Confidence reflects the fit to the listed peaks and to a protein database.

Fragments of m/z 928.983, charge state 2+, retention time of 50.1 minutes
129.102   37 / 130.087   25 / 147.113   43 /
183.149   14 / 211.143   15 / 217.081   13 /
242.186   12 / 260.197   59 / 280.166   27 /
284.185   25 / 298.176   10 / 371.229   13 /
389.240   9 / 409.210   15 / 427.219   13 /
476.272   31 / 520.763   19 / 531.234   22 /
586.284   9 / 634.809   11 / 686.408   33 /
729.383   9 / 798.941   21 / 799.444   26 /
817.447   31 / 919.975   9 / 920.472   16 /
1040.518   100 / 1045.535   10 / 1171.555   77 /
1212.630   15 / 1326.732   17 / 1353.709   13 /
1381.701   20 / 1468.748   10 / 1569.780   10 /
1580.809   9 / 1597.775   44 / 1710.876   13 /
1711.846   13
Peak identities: b9 (1040.518), b10 (1171.555), y2 (260.197), b14 (1597.775), y1 (147.113), y1-H2O (129.102), y6 (686.408), y4 (476.272), y7 (817.447), int. PLS-H2O (280.166), y7-H2O (799.444), y1-NH3 (130.087), b4 (531.234), y14++ (798.941), b12 (1381.701), b9++ (520.763), y12 (1326.732), precursor-NH3++ (920.472), int. PL (211.143), int. PL-CO (183.149), int. PLSE (427.219), int. SE (217.081), a12 (1353.709), y3-H2O (371.229), y2-H2O (242.186), b11++ (634.809), a14 (1569.780), int. PLS (298.176), y3 (389.240), b10++ (586.284), precursor-H2O++ (919.975)
Leading candidate: MENRPLALDMPLSELK (0.99)
Calculated mass: 1855.9536 Da | Share of listed intensity explained: 87% | Bond coverage: 9 of 15 | From protein: Molybdopterin oxidoreductase, iron-sulfur binding subunit (MXAN_6079, Q1CZF9) | Species: Myxococcus xanthus | Observed mass: 1855.951 Da | Stretches of unproven order: M1-E2, N3-R4, P5-D9

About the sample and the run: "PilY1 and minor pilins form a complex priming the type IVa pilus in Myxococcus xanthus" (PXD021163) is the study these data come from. The sample under study is from Myxococcus xanthus DK 1622. Sample conditions: strain: DK1622 derivative. Enzyme: trypsin. The spectra were recorded on Q Exactive.